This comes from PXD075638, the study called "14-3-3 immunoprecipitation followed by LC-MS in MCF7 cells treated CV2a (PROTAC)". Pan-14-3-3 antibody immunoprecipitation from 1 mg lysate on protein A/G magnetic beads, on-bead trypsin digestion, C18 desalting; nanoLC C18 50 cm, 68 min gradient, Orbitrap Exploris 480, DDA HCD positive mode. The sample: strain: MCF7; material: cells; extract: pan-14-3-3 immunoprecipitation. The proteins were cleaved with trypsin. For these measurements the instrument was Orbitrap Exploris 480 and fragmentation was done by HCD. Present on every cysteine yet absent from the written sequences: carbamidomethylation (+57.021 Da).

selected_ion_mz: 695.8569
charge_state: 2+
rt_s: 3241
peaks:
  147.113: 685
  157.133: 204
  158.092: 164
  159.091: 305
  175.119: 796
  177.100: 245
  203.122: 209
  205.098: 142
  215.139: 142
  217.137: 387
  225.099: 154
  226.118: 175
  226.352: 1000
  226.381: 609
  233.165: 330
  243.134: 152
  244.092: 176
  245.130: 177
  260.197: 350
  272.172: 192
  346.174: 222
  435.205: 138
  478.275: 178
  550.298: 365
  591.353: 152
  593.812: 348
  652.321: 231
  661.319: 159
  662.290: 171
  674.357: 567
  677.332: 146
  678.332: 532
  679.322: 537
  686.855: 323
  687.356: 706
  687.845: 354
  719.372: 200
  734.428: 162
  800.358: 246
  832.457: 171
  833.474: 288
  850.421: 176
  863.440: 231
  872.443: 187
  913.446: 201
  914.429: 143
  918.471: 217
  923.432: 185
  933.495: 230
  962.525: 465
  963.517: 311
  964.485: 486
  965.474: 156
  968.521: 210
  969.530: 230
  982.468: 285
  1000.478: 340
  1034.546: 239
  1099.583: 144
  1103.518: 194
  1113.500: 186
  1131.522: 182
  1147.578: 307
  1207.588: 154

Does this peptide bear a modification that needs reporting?
No, there is none to report.

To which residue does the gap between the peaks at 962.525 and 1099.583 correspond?
gap=137.058; residue=histidine (H); residue mass=137.059

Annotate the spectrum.
m/z 147.113: y1 +K
m/z 260.197: y2 +L
m/z 478.275: y4 +SM
m/z 591.353: y5 +L
m/z 833.474: y7 +EI
m/z 962.525: y8 +E
m/z 1099.583: y9 +H
m/z 550.298: y9++
m/z 593.812: y10++ +S
m/z 205.098: b2 +GF
m/z 800.358: b7
m/z 913.446: b8 +L
m/z 1000.478: b9 +S
m/z 1131.522: b10 +M
m/z 982.468: b9-H2O
m/z 1113.500: b10-H2O
m/z 177.100: a2
m/z 1103.518: a10
m/z 686.855: parent-H2O++

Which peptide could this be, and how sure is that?
GFSHEEILSMLK (prob. 0.99)